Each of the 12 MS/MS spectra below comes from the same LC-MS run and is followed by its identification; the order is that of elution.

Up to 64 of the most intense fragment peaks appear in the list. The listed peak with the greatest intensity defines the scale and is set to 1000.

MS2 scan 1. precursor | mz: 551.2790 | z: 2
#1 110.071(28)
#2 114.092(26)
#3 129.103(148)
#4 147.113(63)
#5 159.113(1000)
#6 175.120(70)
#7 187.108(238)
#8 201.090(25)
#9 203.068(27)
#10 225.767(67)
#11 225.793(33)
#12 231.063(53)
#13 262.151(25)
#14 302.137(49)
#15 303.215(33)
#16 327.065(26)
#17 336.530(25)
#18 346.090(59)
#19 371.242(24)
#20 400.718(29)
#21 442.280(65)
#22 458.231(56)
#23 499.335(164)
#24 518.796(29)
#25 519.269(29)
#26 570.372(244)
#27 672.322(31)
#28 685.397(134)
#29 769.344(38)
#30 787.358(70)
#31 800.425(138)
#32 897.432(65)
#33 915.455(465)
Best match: SVDDDAPVRK
Confidence in the match: confident, 99%
Precursor error: -2.5 ppm
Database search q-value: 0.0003
Labelled peaks: [(129.10, "y1-H2O+"), (147.11, "y1+"), (159.11, "a2+"), (187.11, "b2+"), (203.07, "int(DD-CO)"), (231.06, "int(DD)"), (302.14, "b3+"), (303.22, "y2+"), (346.09, "int(DDD)"), (400.72, "y7++"), (458.23, "y8++"), (499.34, "y4+"), (570.37, "y5+"), (685.40, "y6+"), (800.43, "y7+"), (897.43, "y8-H2O+"), (915.46, "y8+")]

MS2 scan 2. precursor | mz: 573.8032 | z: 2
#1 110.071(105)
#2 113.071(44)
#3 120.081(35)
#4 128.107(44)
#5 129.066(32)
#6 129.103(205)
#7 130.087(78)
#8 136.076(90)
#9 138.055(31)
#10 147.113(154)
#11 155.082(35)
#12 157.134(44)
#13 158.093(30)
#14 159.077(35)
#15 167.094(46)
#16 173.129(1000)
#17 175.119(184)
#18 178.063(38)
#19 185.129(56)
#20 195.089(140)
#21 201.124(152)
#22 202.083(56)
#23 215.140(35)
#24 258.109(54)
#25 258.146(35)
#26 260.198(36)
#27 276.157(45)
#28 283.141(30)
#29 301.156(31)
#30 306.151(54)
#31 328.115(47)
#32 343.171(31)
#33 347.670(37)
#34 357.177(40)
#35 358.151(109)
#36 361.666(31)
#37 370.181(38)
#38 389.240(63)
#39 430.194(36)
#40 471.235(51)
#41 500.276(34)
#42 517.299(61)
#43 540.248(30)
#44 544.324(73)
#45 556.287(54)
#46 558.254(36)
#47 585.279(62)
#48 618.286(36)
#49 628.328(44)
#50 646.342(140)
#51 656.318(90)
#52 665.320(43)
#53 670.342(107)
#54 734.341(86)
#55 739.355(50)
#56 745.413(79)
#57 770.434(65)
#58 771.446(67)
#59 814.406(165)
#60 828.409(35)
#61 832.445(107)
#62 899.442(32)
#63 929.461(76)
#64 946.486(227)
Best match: SINSVEQIEK
Confidence in the match: confident, 99%
Precursor error: -0.8 ppm
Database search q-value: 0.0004
Labelled peaks: [(129.10, "y1-H2O+"), (130.09, "y1-NH3+"), (147.11, "y1+"), (173.13, "a2+"), (201.12, "b2+"), (202.08, "int(NS)"), (258.11, "int(EQ)"), (258.15, "y2-H2O+"), (276.16, "y2+"), (357.18, "int(VEQ)"), (389.24, "y3+"), (430.19, "int(NSVE)"), (500.28, "y4-NH3+"), (517.30, "y4+"), (628.33, "y5-H2O+"), (646.34, "y5+"), (745.41, "y6+"), (832.45, "y7+"), (929.46, "y8-NH3+"), (946.49, "y8+")]

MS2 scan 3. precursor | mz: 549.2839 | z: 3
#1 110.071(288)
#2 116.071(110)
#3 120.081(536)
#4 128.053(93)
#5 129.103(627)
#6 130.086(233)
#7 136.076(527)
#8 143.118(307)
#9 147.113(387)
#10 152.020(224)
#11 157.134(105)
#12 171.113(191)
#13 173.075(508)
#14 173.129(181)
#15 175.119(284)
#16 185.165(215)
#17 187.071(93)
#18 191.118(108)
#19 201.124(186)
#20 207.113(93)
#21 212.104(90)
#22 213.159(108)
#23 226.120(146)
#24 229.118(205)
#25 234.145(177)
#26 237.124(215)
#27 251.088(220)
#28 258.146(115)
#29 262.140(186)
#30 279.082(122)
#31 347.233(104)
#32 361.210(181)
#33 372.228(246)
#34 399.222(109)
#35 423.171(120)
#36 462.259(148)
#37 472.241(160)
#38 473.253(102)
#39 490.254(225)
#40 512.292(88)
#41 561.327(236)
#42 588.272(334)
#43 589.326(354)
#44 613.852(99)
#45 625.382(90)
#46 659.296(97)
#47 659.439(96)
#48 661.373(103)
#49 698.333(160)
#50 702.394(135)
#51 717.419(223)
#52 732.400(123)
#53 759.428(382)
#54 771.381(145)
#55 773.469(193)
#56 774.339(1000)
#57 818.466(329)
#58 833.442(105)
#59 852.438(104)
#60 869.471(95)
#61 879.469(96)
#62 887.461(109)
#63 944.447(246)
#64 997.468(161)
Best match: RSQTDADLGIVEVDK
Confidence in the match: confident, 99%
Precursor error: -1.2 ppm
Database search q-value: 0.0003
Labelled peaks: [(129.10, "y1-H2O+"), (130.09, "y1-NH3+"), (147.11, "y1+"), (237.12, "b4++"), (262.14, "y2+"), (361.21, "y3+"), (399.22, "int(DLGI)"), (472.24, "y4-H2O+"), (473.25, "b4+"), (490.25, "y4+"), (588.27, "b5+"), (589.33, "y5+"), (702.39, "y6+"), (759.43, "y7+"), (774.34, "b7+"), (944.45, "b9+")]

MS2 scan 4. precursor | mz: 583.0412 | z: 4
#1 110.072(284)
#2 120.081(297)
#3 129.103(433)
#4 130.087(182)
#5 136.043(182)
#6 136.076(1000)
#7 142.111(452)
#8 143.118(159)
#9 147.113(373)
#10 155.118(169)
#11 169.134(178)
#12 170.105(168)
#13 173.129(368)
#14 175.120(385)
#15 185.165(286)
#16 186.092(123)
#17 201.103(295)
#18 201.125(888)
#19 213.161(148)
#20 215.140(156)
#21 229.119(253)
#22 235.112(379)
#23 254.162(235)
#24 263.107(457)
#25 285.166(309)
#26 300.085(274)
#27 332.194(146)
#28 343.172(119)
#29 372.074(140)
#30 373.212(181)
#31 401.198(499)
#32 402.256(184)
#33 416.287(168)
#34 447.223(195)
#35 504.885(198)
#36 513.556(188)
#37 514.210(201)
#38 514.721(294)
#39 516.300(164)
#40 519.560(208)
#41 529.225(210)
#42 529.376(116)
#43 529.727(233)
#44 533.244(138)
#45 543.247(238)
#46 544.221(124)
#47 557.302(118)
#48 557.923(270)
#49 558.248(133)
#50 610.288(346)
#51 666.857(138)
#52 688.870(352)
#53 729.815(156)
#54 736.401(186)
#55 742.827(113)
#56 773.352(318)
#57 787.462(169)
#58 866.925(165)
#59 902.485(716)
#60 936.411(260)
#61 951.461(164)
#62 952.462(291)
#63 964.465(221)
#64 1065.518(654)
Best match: RPM[+15.9949]PVPGSEEYALLERDPEK
Confidence in the match: fairly confident, 90%
Precursor error: -2.7 ppm
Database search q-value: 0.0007
Labelled peaks: [(129.10, "y1-H2O+"), (130.09, "y1-NH3+"), (136.08, "imm. Y"), (147.11, "y1+"), (201.10, "b3++"), (254.16, "b2+"), (373.21, "y3+"), (401.20, "b3+"), (866.93, "y15++")]

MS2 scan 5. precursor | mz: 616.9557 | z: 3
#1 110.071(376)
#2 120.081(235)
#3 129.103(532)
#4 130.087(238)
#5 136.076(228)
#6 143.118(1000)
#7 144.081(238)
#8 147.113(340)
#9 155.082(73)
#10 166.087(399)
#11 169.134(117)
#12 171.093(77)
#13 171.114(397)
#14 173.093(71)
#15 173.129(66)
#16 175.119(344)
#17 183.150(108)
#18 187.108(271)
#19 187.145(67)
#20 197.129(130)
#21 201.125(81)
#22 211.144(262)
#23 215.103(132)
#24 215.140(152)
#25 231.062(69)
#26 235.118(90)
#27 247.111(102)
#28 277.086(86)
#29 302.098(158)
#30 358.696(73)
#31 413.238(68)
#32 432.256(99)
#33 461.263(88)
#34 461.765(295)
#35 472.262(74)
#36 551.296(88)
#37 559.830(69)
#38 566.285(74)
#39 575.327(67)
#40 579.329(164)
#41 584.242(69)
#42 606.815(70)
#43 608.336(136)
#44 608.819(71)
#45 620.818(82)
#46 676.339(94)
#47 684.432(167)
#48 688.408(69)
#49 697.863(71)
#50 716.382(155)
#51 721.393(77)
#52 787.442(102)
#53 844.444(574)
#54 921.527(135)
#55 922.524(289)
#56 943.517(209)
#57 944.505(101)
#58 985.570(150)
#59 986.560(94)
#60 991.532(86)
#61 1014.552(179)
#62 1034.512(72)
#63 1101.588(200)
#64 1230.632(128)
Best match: AVDDAM[+15.9949]ESAVGAHFSGLR
Confidence in the match: confident, 99%
Precursor error: -1.0 ppm
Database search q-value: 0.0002
Labelled peaks: [(110.07, "imm. H"), (120.08, "imm. F"), (143.12, "a2+"), (171.11, "b2+"), (175.12, "y1+"), (302.10, "int(DDA)"), (358.70, "y6++"), (432.26, "y4+"), (472.26, "y9++"), (551.30, "y11++"), (579.33, "y5+"), (606.82, "y12-H2O++"), (716.38, "y6+"), (844.44, "y8+"), (943.52, "y9+"), (1014.55, "y10+"), (1101.59, "y11+"), (1230.63, "y12+")]

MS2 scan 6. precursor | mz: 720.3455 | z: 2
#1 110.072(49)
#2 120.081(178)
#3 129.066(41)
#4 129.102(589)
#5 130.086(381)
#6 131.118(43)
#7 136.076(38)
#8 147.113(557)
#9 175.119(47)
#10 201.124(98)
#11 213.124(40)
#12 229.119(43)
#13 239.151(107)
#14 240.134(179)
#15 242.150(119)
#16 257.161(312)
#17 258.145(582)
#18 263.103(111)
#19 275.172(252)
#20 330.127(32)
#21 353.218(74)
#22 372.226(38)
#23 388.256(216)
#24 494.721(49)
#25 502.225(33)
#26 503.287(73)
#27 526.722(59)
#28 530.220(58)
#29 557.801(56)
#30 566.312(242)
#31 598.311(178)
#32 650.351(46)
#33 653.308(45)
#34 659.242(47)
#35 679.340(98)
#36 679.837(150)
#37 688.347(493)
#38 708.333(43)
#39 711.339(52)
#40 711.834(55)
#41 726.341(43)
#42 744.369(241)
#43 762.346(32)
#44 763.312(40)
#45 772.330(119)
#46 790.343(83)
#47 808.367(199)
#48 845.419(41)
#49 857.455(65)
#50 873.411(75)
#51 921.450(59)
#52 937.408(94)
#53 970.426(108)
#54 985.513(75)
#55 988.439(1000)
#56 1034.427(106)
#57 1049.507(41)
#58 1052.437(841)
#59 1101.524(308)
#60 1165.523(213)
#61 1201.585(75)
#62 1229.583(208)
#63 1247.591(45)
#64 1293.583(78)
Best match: EDERM[+15.9949]LFDIQK
Confidence in the match: confident, 99%
Precursor error: +0.2 ppm
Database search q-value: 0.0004
Labelled peaks: [(120.08, "imm. F"), (129.10, "y1-H2O+"), (130.09, "y1-NH3+"), (147.11, "y1+"), (201.12, "int(DI-CO)"), (229.12, "int(DI)"), (242.15, "int(IQ)"), (257.16, "y2-H2O+"), (258.15, "y2-NH3+"), (263.10, "int(FD)"), (275.17, "y2+"), (330.13, "b5-H2O++"), (388.26, "y3+"), (502.23, "a4+"), (503.29, "y4+"), (526.72, "b8++"), (530.22, "b4+"), (566.31, "y9-CH4SO++"), (598.31, "y9++"), (650.35, "y5+"), (659.24, "b5-H2O+"), (688.35, "parent-CH4SO++"), (711.34, "parent-H2O++"), (711.83, "parent-NH3++"), (726.34, "b6-CH4SO+"), (762.35, "a6+"), (772.33, "b6-H2O+"), (790.34, "b6+"), (873.41, "b7-CH4SO+"), (937.41, "b7+"), (988.44, "b8-CH4SO+"), (1034.43, "b8-H2O+"), (1052.44, "b8+"), (1101.52, "b9-CH4SO+"), (1165.52, "b9+"), (1229.58, "b10-CH4SO+"), (1293.58, "b10+")]

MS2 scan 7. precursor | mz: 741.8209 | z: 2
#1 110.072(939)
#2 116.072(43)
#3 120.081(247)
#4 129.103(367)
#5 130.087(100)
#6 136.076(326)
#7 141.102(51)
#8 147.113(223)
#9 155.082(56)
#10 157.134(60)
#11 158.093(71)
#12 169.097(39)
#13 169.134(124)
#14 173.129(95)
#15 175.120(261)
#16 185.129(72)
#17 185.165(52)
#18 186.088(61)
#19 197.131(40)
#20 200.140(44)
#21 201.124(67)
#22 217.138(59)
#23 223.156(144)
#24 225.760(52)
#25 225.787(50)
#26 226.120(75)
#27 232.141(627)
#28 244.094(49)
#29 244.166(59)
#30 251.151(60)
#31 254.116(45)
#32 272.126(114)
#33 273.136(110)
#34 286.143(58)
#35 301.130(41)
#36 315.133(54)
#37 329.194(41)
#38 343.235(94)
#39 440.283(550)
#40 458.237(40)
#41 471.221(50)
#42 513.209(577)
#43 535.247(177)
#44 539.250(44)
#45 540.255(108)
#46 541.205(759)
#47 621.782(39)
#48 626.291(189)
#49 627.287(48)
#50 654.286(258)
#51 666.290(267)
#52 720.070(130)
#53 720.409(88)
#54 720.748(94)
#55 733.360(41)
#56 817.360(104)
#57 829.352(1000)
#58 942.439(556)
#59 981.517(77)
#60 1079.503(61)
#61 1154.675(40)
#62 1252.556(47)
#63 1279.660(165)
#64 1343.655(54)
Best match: [-17.0265]-QEYHIYMTSDGR
Confidence in the match: confident, 99%
Precursor error: +1.8 ppm
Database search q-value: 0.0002
Labelled peaks: [(110.07, "imm. H"), (136.08, "imm. Y"), (158.09, "y1-NH3+"), (175.12, "y1+"), (223.16, "int(HI-CO)"), (232.14, "y2+"), (251.15, "int(HI)"), (273.14, "int(YH-CO)"), (301.13, "int(YH)"), (513.21, "a4+"), (535.25, "y5+"), (540.26, "y9++"), (541.21, "b4+"), (621.78, "y10++"), (626.29, "a5+"), (654.29, "b5+"), (666.29, "y6+"), (817.36, "b6+"), (829.35, "y7+"), (942.44, "y8+"), (1079.50, "y9+")]

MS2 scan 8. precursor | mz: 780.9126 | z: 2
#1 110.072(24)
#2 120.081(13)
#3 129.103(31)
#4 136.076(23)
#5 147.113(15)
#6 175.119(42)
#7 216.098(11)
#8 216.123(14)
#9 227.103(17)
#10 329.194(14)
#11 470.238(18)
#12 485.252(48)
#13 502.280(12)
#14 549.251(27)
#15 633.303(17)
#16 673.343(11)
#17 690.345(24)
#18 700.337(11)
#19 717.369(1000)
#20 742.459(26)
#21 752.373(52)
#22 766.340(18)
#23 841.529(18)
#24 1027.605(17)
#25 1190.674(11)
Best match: GSPEYWVSVVKPGR
Confidence in the match: fairly confident, 90%
Precursor error: +0.7 ppm
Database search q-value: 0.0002
Labelled peaks: [(136.08, "imm. Y"), (175.12, "y1+"), (329.19, "y3+"), (742.46, "y7+"), (841.53, "y8+"), (1027.61, "y9+"), (1190.67, "y10+")]

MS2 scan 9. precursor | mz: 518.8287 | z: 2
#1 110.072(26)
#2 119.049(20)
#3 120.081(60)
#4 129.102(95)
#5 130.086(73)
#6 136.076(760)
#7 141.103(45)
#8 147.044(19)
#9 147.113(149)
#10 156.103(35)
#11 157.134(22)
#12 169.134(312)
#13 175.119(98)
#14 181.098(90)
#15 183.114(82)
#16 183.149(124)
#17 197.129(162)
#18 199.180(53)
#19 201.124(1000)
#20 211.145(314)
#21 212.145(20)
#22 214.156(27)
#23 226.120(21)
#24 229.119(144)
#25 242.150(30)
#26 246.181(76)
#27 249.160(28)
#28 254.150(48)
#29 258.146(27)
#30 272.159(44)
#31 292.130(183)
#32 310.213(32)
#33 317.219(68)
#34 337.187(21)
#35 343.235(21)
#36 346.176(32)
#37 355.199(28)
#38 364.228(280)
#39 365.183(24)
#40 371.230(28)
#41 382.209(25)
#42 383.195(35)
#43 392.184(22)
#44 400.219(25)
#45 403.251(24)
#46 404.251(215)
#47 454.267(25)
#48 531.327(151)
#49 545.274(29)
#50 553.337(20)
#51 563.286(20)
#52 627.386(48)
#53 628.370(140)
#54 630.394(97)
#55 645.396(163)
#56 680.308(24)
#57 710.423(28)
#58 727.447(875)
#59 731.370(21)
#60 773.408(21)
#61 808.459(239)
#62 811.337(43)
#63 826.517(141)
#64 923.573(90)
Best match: IPVPVGTVVR
Confidence in the match: confident, 99%
Precursor error: -1.2 ppm
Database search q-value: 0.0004
Labelled peaks: [(175.12, "y1+"), (183.15, "a2+"), (211.15, "b2+"), (212.15, "b2+ isotope"), (254.15, "int(PVG)"), (258.15, "int(VGT)"), (310.21, "b3+"), (355.20, "int(PVGT)"), (364.23, "y7++"), (454.27, "int(PVGTV)"), (531.33, "y5+"), (553.34, "int(PVGTVV)"), (630.39, "y6+"), (710.42, "y7-NH3+"), (727.45, "y7+"), (826.52, "y8+"), (923.57, "y9+")]

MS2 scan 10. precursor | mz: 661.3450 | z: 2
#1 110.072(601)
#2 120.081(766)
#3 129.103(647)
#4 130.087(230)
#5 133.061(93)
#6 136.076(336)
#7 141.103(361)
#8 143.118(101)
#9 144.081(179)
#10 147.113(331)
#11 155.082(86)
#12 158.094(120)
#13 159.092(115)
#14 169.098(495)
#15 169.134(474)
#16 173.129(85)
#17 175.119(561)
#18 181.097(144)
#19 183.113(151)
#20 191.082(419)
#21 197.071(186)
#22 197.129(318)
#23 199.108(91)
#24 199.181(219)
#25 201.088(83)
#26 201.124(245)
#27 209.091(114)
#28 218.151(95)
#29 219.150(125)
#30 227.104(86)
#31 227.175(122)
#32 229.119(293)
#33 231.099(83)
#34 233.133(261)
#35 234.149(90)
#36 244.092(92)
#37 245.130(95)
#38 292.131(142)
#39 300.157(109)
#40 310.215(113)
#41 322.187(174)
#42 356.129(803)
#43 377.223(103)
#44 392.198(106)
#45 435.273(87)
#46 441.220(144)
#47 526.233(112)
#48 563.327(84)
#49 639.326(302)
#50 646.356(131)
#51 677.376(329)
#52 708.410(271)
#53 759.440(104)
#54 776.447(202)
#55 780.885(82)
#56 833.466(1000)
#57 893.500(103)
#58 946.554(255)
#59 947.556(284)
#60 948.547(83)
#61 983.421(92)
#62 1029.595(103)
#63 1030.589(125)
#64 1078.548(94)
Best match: LDAENAPFFVAK
Confidence in the match: confident, 99%
Precursor error: +3.1 ppm
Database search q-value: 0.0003
Labelled peaks: [(120.08, "imm. F"), (129.10, "y1-H2O+"), (130.09, "y1-NH3+"), (147.11, "y1+"), (201.12, "a2+"), (218.15, "y2+"), (229.12, "b2+"), (300.16, "b3+"), (708.41, "y6+")]

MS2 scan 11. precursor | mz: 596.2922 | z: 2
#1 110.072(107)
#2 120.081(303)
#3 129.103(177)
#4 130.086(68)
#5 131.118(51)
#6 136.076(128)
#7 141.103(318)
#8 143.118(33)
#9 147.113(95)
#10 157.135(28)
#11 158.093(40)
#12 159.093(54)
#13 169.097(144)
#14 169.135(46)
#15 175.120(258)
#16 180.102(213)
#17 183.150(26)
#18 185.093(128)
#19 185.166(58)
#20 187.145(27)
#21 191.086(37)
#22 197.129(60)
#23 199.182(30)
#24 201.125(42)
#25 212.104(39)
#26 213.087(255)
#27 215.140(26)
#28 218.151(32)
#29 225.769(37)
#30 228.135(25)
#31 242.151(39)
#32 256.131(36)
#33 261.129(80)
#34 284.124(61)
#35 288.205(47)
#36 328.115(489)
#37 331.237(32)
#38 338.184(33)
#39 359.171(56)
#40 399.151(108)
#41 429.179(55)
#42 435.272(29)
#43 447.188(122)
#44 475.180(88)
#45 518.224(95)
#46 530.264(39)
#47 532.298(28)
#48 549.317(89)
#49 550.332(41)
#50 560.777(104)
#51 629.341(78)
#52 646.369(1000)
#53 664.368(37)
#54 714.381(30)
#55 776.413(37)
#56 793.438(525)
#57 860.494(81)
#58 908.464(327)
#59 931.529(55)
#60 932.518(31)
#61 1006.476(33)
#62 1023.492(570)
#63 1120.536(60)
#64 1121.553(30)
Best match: APDDFPNFIR
Confidence in the match: confident, 99%
Precursor error: -1.8 ppm
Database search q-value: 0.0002
Labelled peaks: [(120.08, "imm. F"), (141.10, "a2+"), (158.09, "y1-NH3+"), (169.10, "b2+"), (175.12, "y1+"), (185.09, "int(PD-CO)"), (212.10, "int(PN)"), (213.09, "int(PD)"), (256.13, "a3+"), (284.12, "b3+"), (288.21, "y2+"), (328.12, "int(PDD)"), (359.17, "int(FPN)"), (399.15, "b4+"), (435.27, "y3+"), (475.18, "int(PDDF)"), (549.32, "y4+"), (560.78, "y9++"), (629.34, "y5-NH3+"), (646.37, "y5+"), (776.41, "y6-NH3+"), (793.44, "y6+"), (908.46, "y7+"), (1023.49, "y8+"), (1120.54, "y9+")]

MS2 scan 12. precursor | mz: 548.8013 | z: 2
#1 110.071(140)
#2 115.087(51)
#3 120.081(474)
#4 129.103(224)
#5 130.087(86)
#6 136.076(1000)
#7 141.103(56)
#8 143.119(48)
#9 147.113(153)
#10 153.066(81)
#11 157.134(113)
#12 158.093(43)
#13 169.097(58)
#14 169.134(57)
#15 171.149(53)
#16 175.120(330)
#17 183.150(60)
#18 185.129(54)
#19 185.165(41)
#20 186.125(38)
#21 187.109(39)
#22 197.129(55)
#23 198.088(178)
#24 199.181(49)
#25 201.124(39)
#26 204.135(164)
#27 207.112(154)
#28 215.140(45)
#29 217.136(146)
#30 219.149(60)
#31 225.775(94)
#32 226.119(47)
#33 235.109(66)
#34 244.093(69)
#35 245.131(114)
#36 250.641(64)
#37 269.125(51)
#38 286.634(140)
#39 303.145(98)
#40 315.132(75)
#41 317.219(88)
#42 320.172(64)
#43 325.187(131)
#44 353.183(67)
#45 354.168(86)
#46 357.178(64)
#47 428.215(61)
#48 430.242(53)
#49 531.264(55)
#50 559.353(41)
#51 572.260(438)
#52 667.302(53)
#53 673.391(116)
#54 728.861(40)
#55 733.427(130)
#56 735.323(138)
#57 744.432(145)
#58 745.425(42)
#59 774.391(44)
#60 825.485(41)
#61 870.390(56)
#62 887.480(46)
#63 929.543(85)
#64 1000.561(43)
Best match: [-17.0265]-QGALANELLGK
Confidence in the match: fairly confident, 90%
Precursor error: -4.0 ppm
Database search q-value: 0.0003
Labelled peaks: [(129.10, "y1-H2O+"), (130.09, "y1-NH3+"), (147.11, "y1+"), (186.13, "y2-H2O+"), (187.11, "y2-NH3+"), (204.14, "y2+"), (317.22, "y3+"), (325.19, "a4+"), (353.18, "b4+"), (559.35, "y5+"), (667.30, "b7+"), (673.39, "y6+"), (744.43, "y7+")]

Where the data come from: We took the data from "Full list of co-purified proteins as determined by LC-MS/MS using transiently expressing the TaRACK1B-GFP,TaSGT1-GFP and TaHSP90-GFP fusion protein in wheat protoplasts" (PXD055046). Sample source (organism): Triticum aestivum. Conditions of this sample: material: protoplasts; genotype: transient expression of TaSGT1-GFP; treatment: bait TaSGT1-GFP; time: 16 h after transfection; extract: immunoprecipitation eluate. Proteins were subjected to digestion with trypsin. Note that fragmentation was by HCD.